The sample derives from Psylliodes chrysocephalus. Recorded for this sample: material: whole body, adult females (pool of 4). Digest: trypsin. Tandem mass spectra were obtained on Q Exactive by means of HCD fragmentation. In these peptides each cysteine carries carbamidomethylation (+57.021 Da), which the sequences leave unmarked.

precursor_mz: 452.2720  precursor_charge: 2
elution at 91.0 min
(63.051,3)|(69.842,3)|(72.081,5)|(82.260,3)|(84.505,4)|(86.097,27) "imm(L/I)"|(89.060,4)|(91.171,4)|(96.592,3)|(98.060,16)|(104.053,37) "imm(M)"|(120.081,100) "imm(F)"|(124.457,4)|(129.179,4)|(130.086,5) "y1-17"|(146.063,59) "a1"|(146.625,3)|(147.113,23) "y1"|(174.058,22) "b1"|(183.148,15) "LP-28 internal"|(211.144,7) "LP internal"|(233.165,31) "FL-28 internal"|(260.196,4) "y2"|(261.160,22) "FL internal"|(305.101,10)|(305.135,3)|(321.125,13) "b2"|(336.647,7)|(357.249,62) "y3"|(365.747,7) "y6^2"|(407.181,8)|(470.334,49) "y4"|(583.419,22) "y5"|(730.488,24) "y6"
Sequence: (+42.01)-MFLLPIK
Conf.: high, 99%
Modifications: acetylation on the N-terminus | Theoretical neutral mass: 902.5299 Da | Precursor mass error: -0.6 ppm | Matched intensity: 86% | Bond coverage: 6 of 6 | Neutral mass: 902.529 Da